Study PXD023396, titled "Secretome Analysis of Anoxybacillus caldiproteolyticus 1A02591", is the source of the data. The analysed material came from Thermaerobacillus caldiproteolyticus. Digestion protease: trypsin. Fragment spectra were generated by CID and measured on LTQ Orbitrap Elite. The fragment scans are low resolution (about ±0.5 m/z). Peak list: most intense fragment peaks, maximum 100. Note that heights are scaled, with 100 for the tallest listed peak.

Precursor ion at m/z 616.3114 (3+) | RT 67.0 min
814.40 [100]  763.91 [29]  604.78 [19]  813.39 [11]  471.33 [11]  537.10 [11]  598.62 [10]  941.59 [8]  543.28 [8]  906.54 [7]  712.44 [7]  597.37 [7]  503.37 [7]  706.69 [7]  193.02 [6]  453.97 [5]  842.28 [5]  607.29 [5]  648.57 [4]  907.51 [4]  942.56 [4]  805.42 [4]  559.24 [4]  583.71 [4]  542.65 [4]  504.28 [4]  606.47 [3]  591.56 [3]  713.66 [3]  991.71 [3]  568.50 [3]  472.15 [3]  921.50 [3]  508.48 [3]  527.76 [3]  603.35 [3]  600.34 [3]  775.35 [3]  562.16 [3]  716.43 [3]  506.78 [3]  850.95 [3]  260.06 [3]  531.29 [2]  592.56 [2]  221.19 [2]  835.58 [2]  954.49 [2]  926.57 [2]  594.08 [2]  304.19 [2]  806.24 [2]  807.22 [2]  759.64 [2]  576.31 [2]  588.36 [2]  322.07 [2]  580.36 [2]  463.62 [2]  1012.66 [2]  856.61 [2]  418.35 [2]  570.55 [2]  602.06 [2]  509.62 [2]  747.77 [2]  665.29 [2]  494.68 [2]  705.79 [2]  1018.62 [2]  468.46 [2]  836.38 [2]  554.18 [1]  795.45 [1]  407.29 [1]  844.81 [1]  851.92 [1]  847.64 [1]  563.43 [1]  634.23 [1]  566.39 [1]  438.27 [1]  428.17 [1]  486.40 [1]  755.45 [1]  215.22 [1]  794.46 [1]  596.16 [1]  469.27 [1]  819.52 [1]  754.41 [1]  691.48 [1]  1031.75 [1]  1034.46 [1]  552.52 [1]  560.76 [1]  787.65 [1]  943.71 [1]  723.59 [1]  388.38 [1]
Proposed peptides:
  GYTDDIQKITDEHIAK - 0.99
Mods: none
Theoretical neutral mass: 1845.9109 Da
Mass error: +0.8 ppm
Bonds covered: 8 of 15
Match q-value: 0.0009
Protein: Ribosome-recycling factor (frr, A0A7V9Z4P4)
Location: 155-170
Observed mass: 1845.912 Da
Order not shown by the fragments: G1-Y2, T3-D4, I6-K8, E12-A15
Peak identities:
221.19	b2
471.33	y12^3
537.10	y14-18^3
568.50	b10^2
597.37	y5
648.57	y11^2
712.44	y6
775.35	b7-18
813.39	y7
814.40	y14^2
850.95	b15^2
921.50	b8
926.57	y8